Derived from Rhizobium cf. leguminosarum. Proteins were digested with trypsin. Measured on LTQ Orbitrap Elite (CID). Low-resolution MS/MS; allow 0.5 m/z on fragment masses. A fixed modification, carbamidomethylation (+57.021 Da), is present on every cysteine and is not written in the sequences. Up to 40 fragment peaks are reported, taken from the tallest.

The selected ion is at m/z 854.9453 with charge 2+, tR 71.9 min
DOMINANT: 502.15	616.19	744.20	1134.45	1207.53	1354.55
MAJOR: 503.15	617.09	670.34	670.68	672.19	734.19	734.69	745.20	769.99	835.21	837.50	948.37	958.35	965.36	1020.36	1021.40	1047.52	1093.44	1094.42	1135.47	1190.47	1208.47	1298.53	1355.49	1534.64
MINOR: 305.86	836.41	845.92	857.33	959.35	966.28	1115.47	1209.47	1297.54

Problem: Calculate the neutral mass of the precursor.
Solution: Subtract 1.00728 from the m/z and multiply the result by 2: 1707.876 Da.

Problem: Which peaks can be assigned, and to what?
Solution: {"305.86": "y2", "502.15": "y4", "616.19": "y5", "744.20": "y6", "857.33": "y7", "1020.36": "y8", "1134.45": "y9", "1297.54": "y10", "1354.55": "y11", "734.19": "y12^2", "769.99": "y13^2", "965.36": "b9", "1093.44": "b10", "1207.53": "b11", "1534.64": "b14", "672.19": "b7-NH3", "835.21": "b8-NH3", "948.37": "b9-NH3", "1190.47": "b11-NH3", "845.92": "prec-H2O^2", "503.15": "y4 13C", "617.09": "y5 13C", "745.20": "y6 13C", "836.41": "b8-NH3 13C", "966.28": "b9 13C", "1021.40": "y8 13C", "1094.42": "b10 13C", "1135.47": "y9 13C", "1208.47": "b11 13C", "1355.49": "y11 13C"}

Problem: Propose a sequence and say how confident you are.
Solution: VAALGYNYIQNPVMR
Reliability: firm

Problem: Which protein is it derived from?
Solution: Myo-inositol 2-dehydrogenase (A4U53_32725, A0A179BDR4, Rhizobium leguminosarum), residues 125 to 139 (not unique: other genes encoding it, 18).

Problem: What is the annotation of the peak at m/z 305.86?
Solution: The ion at m/z 305.86 is y2, corresponding to the last 2 residues (MR), charge 1+.